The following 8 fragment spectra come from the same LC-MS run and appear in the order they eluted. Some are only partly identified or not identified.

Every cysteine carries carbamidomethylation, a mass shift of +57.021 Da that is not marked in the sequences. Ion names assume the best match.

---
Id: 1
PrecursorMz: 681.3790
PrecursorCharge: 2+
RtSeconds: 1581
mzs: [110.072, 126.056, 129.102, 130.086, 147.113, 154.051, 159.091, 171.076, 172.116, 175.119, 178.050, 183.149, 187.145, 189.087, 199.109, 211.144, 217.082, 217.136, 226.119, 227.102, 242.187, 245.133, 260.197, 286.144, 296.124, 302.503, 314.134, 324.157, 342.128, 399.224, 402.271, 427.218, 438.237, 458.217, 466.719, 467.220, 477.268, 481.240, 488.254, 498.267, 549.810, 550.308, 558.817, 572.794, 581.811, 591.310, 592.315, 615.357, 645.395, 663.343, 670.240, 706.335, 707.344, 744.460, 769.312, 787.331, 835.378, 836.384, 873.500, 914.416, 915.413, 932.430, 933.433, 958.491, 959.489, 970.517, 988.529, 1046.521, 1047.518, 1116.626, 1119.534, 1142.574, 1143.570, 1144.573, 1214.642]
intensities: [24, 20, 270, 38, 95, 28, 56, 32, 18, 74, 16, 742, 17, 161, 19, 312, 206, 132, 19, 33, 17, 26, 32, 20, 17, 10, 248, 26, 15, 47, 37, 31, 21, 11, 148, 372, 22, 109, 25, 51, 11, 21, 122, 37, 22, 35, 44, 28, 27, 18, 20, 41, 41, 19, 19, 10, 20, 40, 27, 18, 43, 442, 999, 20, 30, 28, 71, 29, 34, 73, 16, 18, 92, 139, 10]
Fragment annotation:
* 147.113 = y1 +K
* 260.197 = y2 +L
* 402.271 = y4 +AA
* 645.395 = y6 +KD
* 744.460 = y7 +V
* 873.500 = y8 +E
* 988.529 = y9 +D
* 1116.626 = y10 +K
* 558.817 = y10^2+
* 615.357 = y11^2+ +I
* 245.133 = b2 +MI
* 488.254 = b4 +KD
* 959.489 = b8
* 1214.642 = b11 +AAL
* 129.102 = y1-H2O
* 130.086 = y1-NH3
* 242.187 = y2-H2O
* 970.517 = y9-H2O
* 549.810 = y10-H2O^2+
* 550.308 = y10-NH3^2+
* 217.136 = a2
Candidates:
1) MIKDEVKDAALK at M+1, probability 90%
Calculated monoisotopic mass: 1359.7432 Da; Share of listed intensity explained: 18%; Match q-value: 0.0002

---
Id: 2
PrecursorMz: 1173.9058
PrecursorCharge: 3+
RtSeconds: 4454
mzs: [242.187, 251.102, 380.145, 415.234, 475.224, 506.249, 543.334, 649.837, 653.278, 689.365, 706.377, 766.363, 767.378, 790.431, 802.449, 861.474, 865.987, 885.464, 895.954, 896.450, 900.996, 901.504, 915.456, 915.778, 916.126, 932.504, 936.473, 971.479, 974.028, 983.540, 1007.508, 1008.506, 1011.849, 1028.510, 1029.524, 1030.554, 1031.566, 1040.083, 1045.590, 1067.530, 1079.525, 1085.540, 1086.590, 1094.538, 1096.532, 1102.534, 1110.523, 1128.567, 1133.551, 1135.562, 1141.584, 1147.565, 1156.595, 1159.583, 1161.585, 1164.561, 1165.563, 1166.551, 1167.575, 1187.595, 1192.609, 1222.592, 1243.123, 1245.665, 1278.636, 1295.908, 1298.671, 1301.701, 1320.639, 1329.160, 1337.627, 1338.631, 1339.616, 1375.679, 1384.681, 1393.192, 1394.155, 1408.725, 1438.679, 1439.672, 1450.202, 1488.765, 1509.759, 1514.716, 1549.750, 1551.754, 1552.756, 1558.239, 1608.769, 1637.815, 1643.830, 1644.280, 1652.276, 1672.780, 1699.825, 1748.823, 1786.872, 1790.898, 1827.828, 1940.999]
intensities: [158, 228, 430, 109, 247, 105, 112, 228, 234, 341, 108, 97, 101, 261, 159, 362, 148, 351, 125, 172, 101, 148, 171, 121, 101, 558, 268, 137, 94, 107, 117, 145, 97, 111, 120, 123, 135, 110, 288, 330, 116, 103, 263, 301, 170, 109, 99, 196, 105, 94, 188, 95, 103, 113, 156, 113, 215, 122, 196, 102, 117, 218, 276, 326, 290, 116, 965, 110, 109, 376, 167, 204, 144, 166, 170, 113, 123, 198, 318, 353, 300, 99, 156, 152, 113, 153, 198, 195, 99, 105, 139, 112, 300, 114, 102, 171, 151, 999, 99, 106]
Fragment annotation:
* 790.431 = y7
* 861.474 = y8 +A
* 932.504 = y9 +A
* 1045.590 = y10 +I
* 1245.665 = y12 +AE
* 1408.725 = y13 +Y
* 1509.759 = y14 +T
* 1940.999 = y18
* 1028.510 = y19^2+ +D
* 1128.567 = y21^2+ +SL
* 1192.609 = y22^2+ +Q
* 1243.123 = y23^2+ +T
* 1278.636 = y24^2+ +A
* 1329.160 = y25^2+ +T
* 1393.192 = y26^2+ +Q
* 1450.202 = y27^2+ +N
* 1514.716 = y28^2+ +E
* 1558.239 = y29^2+ +S
* 1608.769 = y30^2+ +T
* 1652.276 = y31^2+ +S
* 1320.639 = y25-NH3^2+
* 1384.681 = y26-NH3^2+
* 1549.750 = y29-NH3^2+
* 1699.825 = y32-H2O^2+
* 1167.575 = p-NH3^3+
Candidates:
1) TISTSENQTATQSLDSTDKTYAEIAATSNELVK at M+2, probability 99%
Calculated monoisotopic mass: 3516.6955 Da; Share of listed intensity explained: 29%; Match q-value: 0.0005

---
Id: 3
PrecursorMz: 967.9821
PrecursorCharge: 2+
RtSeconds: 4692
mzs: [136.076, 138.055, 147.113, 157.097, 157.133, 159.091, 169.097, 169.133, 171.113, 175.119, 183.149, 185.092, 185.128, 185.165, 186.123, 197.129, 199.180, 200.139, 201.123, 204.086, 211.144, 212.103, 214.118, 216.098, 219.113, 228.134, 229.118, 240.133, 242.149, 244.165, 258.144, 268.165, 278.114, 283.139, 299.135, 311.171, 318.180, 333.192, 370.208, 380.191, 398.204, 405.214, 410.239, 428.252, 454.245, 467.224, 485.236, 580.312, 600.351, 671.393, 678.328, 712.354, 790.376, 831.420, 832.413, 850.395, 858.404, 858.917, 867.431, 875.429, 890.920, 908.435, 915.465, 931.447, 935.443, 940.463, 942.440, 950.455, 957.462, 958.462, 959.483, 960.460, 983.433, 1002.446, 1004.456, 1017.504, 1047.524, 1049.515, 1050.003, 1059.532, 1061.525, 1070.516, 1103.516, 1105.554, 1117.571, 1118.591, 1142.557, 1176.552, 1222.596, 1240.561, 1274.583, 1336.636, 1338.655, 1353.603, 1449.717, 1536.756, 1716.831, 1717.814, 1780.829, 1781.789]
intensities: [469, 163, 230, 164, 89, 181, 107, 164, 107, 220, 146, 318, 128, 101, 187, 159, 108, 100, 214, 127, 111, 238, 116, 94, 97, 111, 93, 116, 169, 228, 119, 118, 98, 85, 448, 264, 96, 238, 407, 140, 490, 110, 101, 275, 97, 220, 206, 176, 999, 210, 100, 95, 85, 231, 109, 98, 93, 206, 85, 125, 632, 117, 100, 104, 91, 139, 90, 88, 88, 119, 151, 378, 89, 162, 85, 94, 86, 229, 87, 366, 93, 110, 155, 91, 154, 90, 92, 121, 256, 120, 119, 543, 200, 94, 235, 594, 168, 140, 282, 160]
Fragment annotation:
* 147.113 = y1 +K
* 333.192 = y2 +W
* 600.351 = y5 +PGL
* 671.393 = y6 +A
* 831.420 = y7 +C
* 960.460 = y8 +E
* 1059.532 = y9 +V
* 1222.596 = y10 +Y
* 1336.636 = y11 +N
* 1449.717 = y12 +I
* 1536.756 = y13 +S
* 185.092 = b2 +SP
* 299.135 = b3 +N
* 398.204 = b4 +V
* 485.236 = b5 +S
* 712.354 = b7 +IN
* 875.429 = b8 +Y
* 942.440 = y8-H2O
* 380.191 = b4-H2O
* 467.224 = b5-H2O
* 580.312 = b6-H2O
* 858.404 = b8-NH3
* 957.462 = b9-NH3
* 157.097 = a2
* 370.208 = a4
* 958.462 = p-H2O^2+
* 169.097 = int. AP
* 171.113 = int. GL
* 186.123 = int. NV-CO
* 200.139 = int. IN-CO
* 201.123 = int. SI
* 212.103 = int. PN
* 214.118 = int. NV
* 228.134 = int. IN
* 229.118 = int. VE
* 268.165 = int. PGL
* 278.114 = int. NY
* 311.171 = int. PNV
* 454.245 = int. PGLW
* 136.076 = imm(Y)
* 159.091 = imm(W)
Candidates:
1) SPNVSINYVECAPGLWK at M+1, probability 99%
Calculated monoisotopic mass: 1932.9404 Da; Share of listed intensity explained: 55%; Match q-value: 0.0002

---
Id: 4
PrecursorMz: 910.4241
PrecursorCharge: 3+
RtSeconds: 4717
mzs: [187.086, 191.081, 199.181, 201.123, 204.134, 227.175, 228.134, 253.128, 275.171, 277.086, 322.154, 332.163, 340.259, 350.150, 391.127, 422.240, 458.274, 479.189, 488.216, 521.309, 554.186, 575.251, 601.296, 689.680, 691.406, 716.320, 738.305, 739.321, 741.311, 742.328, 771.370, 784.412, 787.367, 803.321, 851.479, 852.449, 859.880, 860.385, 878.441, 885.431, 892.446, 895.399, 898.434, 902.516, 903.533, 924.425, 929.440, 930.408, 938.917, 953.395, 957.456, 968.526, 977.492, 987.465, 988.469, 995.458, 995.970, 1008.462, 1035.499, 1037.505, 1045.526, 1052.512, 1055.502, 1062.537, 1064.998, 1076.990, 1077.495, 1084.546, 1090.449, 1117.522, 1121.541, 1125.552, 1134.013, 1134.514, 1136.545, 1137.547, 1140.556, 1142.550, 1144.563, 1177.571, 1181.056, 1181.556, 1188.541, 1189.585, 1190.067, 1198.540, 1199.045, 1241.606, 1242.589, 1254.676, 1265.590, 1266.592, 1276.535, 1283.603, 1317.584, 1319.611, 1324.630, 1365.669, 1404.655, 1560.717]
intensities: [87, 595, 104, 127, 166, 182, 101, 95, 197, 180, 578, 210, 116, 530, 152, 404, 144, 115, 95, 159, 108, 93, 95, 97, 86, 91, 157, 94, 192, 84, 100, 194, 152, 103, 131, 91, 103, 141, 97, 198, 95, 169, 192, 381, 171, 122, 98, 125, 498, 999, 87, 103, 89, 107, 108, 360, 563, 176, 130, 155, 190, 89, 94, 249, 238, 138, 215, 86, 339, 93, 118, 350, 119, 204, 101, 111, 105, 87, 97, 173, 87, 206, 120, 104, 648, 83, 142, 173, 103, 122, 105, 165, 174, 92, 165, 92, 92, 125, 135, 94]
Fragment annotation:
* 204.134 = y2 +GK
* 275.171 = y3 +A
* 422.240 = y4 +F
* 521.309 = y5 +V
* 691.406 = y7 +GL
* 902.516 = y9 +PN
* 1062.537 = y10 +C
* 1177.571 = y11 +D
* 1324.630 = y12 +F
* 1045.526 = y19^2+
* 1125.552 = y20^2+ +C
* 1190.067 = y21^2+ +E
* 350.150 = b2 +YW
* 479.189 = b3 +E
* 738.305 = b5 +CV
* 1404.655 = b11
* 987.465 = y18-NH3^2+
* 1181.056 = y21-H2O^2+
* 1181.556 = y21-NH3^2+
* 953.395 = b15-H2O^2+
* 322.154 = a2
Candidates:
1) YWECVNGRPELFDCPNGLVFAGK at M+1, probability 99%
Calculated monoisotopic mass: 2727.2574 Da; Share of listed intensity explained: 34%; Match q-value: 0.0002

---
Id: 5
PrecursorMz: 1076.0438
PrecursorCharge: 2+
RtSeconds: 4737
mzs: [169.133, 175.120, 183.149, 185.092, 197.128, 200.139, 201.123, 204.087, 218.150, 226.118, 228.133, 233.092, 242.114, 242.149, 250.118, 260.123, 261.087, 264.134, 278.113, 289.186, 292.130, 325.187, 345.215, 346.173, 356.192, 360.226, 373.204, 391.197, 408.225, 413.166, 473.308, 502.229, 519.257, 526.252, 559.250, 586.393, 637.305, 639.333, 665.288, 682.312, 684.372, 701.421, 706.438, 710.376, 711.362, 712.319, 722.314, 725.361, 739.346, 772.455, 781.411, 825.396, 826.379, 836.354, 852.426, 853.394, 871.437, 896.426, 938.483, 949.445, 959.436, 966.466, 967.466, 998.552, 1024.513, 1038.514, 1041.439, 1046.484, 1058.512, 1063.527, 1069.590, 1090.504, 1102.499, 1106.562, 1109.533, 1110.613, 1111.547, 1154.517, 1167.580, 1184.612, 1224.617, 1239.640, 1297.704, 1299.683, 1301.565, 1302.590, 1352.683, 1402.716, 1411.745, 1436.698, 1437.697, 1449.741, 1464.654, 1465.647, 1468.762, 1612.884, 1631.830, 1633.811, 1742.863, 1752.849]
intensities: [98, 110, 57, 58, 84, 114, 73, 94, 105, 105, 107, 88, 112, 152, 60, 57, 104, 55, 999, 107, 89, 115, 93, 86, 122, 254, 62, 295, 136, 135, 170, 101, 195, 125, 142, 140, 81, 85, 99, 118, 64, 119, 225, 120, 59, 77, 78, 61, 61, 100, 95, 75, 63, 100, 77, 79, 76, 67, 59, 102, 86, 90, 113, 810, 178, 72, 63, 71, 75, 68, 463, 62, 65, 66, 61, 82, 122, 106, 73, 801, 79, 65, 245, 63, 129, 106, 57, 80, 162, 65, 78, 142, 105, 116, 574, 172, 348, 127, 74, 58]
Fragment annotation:
* 218.150 = y2 +AK
* 289.186 = y3 +A
* 360.226 = y4 +A
* 473.308 = y5 +I
* 586.393 = y6 +I
* 701.421 = y7 +D
* 772.455 = y8 +A
* 998.552 = y10 +PE
* 1069.590 = y11 +A
* 1184.612 = y12 +D
* 1297.704 = y13 +I
* 1411.745 = y14 +N
* 1468.762 = y15 +G
* 1631.830 = y16 +Y
* 278.113 = b2 +YN
* 391.197 = b3 +I
* 519.257 = b4 +Q
* 682.312 = b5 +Y
* 739.346 = b6 +G
* 853.394 = b7 +N
* 966.466 = b8 +I
* 200.139 = y2-H2O
* 201.123 = y2-NH3
* 1167.580 = y12-NH3
* 1742.863 = y17-NH3
* 871.437 = y17-H2O^2+
* 261.087 = b2-NH3
* 502.229 = b4-NH3
* 665.288 = b5-NH3
* 722.314 = b6-NH3
* 836.354 = b7-NH3
* 949.445 = b8-NH3
* 250.118 = a2
* 228.133 = int. NI
* 242.149 = int. IQ
* 264.134 = int. QY-CO
* 292.130 = int. QY
* 356.192 = int. NIQ
* 413.166 = int. DAPE
* 526.252 = int. PEADI
* 639.333 = int. PEADII
* 967.466 = b8 iso1
Candidates:
1) YNIQYGNIDAPEADIIAAAK at M+1, probability 99%
Calculated monoisotopic mass: 2149.0691 Da; Share of listed intensity explained: 61%; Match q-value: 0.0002

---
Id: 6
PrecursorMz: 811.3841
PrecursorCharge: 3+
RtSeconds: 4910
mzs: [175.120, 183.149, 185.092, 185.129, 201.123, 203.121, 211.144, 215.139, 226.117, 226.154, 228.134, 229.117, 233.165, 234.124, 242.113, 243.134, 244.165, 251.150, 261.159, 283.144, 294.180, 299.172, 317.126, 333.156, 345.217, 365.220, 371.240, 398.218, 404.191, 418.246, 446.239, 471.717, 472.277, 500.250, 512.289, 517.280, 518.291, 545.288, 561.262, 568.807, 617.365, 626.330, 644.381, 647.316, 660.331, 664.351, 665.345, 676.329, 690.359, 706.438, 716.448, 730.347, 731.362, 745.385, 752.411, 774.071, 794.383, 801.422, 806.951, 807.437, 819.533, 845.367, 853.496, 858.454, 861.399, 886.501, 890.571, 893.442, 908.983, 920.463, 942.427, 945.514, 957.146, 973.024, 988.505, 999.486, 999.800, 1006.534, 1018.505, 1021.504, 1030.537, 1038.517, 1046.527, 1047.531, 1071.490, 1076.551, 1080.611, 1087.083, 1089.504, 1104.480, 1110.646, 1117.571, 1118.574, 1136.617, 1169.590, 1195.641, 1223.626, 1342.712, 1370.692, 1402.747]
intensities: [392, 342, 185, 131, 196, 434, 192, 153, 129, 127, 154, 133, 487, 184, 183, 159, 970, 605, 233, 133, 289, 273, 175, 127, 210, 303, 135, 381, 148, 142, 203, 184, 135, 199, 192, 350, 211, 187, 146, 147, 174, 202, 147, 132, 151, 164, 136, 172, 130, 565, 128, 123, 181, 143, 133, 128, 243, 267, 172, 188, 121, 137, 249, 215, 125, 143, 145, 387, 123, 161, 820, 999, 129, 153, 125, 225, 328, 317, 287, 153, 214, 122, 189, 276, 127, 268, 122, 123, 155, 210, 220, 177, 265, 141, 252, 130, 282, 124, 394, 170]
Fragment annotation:
* 175.120 = y1 +R
* 730.347 = y6
* 845.367 = y7 +D
* 942.427 = y8 +P
* 471.717 = y8^2+
* 1089.504 = y9 +F
* 1071.490 = y9-H2O
Candidates:
1) SVDIDGLGVQEDLFPDENTPNR at M+2, probability 35%
2) SVDIDGLGVQ(deam)EDLFPDENTPNR at M+1, probability 20%
3) something else, probability 45%

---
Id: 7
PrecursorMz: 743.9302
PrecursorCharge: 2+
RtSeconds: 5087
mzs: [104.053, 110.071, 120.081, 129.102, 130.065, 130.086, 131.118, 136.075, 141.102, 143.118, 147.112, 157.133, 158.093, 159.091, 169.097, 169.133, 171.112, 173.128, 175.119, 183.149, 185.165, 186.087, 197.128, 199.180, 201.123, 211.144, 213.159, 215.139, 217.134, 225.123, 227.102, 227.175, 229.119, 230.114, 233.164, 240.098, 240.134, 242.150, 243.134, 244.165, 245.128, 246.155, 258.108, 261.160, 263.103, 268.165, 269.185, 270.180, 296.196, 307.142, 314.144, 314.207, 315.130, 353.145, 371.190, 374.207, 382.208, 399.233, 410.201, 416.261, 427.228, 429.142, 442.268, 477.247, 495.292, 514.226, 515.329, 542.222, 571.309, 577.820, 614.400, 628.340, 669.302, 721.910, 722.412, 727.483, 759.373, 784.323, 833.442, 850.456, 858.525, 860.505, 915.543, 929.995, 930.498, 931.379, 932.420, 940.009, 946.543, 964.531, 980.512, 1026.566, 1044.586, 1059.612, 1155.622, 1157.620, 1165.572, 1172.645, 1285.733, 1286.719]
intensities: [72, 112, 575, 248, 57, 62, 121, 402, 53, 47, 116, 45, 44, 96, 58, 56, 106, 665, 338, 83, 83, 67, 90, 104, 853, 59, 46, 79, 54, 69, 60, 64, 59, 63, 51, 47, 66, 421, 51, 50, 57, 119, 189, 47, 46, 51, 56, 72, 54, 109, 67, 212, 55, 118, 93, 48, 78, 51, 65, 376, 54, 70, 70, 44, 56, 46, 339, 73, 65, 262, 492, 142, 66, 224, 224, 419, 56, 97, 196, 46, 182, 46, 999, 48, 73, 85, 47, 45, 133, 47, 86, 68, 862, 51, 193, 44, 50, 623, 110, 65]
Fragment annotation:
* 175.119 = y1 +R
* 246.155 = y2 +A
* 416.261 = y4 +GL
* 515.329 = y5 +V
* 614.400 = y6 +V
* 727.483 = y7 +I
* 858.525 = y8 +M
* 915.543 = y9 +G
* 1044.586 = y10 +E
* 1172.645 = y11 +Q
* 1285.733 = y12 +I
* 201.123 = b2 +SL
* 314.207 = b3 +I
* 442.268 = b4 +Q
* 571.309 = b5 +E
* 759.373 = b7 +GM
* 158.093 = y1-NH3
* 399.233 = y4-NH3
* 1026.566 = y10-H2O
* 1155.622 = y11-NH3
* 577.820 = y11-H2O^2+
* 296.196 = b3-H2O
* 173.128 = a2
* 143.118 = int. GL-CO
* 171.112 = int. GL
* 185.165 = int. IV-CO
* 199.180 = int. LI-CO
* 213.159 = int. IV
* 227.175 = int. LI
* 230.114 = int. QE-CO
* 240.098 = int. QE-H2O
* 242.150 = int. IQ
* 258.108 = int. QE
* 270.180 = int. VGL
* 315.130 = int. QEG
* 371.190 = int. IQE
* 104.053 = imm(M)
Candidates:
1) SLIQEGMIVVGLAR at M+1, probability 99%
Calculated monoisotopic mass: 1484.8385 Da; Share of listed intensity explained: 61%; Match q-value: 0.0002

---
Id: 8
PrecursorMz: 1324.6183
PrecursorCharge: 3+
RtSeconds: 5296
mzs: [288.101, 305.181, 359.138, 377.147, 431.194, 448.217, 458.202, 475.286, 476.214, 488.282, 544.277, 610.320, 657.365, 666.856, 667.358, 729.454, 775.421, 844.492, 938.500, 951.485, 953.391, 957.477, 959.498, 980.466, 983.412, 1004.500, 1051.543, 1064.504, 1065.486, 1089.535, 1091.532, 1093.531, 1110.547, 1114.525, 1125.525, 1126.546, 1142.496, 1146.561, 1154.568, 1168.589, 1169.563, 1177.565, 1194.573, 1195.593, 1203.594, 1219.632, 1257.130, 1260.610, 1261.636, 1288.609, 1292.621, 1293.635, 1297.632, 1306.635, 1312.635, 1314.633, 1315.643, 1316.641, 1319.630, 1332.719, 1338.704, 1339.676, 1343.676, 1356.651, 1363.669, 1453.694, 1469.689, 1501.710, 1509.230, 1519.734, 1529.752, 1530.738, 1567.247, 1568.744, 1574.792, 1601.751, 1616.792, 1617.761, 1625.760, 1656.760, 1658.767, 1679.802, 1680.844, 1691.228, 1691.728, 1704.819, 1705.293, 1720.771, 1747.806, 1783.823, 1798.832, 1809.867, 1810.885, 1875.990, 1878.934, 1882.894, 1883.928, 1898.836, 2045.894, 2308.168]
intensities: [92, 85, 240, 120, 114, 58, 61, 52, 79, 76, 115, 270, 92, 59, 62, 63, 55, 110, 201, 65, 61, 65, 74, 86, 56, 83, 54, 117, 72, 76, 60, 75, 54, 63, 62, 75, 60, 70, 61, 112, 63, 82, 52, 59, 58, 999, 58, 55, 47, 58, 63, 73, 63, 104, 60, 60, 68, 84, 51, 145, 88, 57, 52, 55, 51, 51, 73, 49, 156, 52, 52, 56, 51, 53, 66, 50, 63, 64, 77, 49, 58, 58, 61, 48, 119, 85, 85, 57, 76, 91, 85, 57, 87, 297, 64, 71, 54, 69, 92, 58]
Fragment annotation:
* 729.454 = y6
* 844.492 = y7 +D
* 959.498 = y8 +D
* 1219.632 = y10 +PY
* 610.320 = y10^2+
* 1332.719 = y11 +I
* 666.856 = y11^2+
* 1875.990 = y16
* 938.500 = y16^2+
* 2308.168 = y20
* 1154.568 = y20^2+
* 1509.230 = y27^2+
* 1747.806 = y32^2+
* 377.147 = b4
* 476.214 = b5 +V
* 953.391 = b10
* 288.101 = b3-H2O
* 359.138 = b4-H2O
* 458.202 = b5-H2O
* 448.217 = a5
* 431.194 = int. PGFE
* 544.277 = int. PGFEI
* 667.358 = y11^2+ iso1
Candidates:
1) SMSAVSSSTDPSSYAGFGPFMPGFEIIPYDDLEALRK at M+2, probability 90%
Calculated monoisotopic mass: 3968.8489 Da; Share of listed intensity explained: 41%; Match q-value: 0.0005

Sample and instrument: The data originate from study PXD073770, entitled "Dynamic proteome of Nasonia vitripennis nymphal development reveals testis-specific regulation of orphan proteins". Species sampled: Nasonia vitripennis. For digestion, trypsin was used. Spectrometer: Q Exactive HF.